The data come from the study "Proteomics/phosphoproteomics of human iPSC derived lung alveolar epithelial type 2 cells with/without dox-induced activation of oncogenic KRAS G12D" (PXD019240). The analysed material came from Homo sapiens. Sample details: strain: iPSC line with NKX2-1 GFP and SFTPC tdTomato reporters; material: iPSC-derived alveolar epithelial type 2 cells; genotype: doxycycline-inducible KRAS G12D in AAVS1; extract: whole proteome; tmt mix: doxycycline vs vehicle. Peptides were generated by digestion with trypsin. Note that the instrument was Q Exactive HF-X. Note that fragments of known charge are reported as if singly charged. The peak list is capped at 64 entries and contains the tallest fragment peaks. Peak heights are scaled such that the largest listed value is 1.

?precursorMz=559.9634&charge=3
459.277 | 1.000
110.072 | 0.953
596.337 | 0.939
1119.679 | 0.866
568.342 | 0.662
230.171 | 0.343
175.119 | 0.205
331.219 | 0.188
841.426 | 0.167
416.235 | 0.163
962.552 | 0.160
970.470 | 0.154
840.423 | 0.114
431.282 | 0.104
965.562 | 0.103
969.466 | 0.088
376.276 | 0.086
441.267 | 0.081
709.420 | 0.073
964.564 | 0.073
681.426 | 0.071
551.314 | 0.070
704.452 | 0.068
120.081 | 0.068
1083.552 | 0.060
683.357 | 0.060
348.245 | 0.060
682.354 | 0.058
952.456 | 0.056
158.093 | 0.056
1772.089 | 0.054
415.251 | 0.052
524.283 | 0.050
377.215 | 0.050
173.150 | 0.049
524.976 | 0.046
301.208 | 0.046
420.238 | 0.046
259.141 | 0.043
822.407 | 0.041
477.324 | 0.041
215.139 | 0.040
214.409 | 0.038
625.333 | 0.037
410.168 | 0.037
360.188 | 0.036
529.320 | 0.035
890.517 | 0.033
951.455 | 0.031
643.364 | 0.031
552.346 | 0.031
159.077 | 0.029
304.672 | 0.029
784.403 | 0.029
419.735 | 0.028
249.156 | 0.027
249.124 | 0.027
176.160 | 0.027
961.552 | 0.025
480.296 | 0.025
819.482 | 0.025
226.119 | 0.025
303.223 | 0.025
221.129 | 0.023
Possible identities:
- [TMT6plex]-TQHLEGTGTFTTR: almost certain
Calculated mass: 1676.8685 Da
Precursor error: -0.1 ppm
Intensity explained: 65%
Organism: Homo sapiens
Observed mass: 1676.868 Da
Peak labels:
175.119  y1
377.215  y3
524.283  y4
625.333  y5
682.354  y6
840.423  y8
969.466  y9
331.219  b1
459.277  b2
596.337  b3
709.420  b4
419.735  b5++
158.093  y1-NH3
259.141  y2-NH3
360.188  y3-NH3
822.407  y8-H2O
951.455  y9-H2O
441.267  b2-H2O
303.223  a1
431.282  a2
568.342  a3
681.426  a4
159.077  internal GT
221.129  internal TF-CO
249.124  internal TF
110.072  H immonium
120.081  F immonium
230.171  whole tag